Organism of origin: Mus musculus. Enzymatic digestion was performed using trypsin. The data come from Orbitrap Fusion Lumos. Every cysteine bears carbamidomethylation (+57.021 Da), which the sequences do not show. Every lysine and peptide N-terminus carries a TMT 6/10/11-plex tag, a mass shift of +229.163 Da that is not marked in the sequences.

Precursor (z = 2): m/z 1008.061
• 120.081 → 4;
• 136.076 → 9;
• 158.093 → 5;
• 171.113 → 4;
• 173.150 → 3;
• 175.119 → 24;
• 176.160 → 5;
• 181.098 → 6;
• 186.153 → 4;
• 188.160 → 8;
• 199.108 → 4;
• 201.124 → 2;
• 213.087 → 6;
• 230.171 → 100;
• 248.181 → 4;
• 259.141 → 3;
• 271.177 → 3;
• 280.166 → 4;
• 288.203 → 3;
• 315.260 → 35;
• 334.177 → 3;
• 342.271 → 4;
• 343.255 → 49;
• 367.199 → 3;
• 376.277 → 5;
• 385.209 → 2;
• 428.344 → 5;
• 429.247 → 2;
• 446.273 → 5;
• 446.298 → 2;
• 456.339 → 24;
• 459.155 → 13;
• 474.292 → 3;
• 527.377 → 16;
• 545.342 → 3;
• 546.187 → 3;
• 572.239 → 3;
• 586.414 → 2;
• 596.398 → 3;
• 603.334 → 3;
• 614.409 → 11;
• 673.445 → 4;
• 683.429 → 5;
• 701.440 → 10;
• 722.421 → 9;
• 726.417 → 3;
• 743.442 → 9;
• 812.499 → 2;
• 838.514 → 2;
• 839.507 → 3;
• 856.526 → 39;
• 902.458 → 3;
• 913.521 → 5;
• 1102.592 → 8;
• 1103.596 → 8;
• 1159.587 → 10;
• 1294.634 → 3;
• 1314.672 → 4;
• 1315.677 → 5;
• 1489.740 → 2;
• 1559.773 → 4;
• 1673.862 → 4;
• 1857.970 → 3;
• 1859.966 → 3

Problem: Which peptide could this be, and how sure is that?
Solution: IIASSPDMDLPTVSALR (almost certain)

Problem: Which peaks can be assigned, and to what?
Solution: y1-NH3+ 158.093, int(PT-CO) 171.113, y1+ 175.119, int(PT-H2O) 181.098, int(PT) 199.108, int(TV) 201.124, int(PD) 213.087, tag ion 230.171, y2-NH3+ 271.177, y2+ 288.203, a1+ 315.260, b1+ 343.255, int(PTVS) 385.209, a2+ 428.344, y4-NH3+ 429.247, y4+ 446.273, b2+ 456.339, int(PDMD) 459.155, b3+ 527.377, y5+ 545.342, int(PDMDL) 572.239, a4+ 586.414, b4-H2O+ 596.398, b4+ 614.409, a5+ 673.445, b5-H2O+ 683.429, b5+ 701.440, y7-NH3+ 726.417, y7+ 743.442, y8-H2O+ 838.514, y8-NH3+ 839.507, y8+ 856.526, b7+ 913.521, y10+ 1102.592, y10+ M+1 1103.596, b9+ 1159.587, y12+ 1314.672, y12+ M+1 1315.677, y15+ 1559.773

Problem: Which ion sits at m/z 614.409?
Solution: m/z 614.409: b4+, the first 4 residues (IIAS), charge 1+.

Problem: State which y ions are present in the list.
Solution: y1, y2, y4, y5, y7, y8, y10, y12 and y15.

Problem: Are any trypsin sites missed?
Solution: None present.

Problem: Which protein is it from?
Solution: Pyrroline-5-carboxylate reductase 2 (Pycr2, Q922Q4), residues 30 to 46.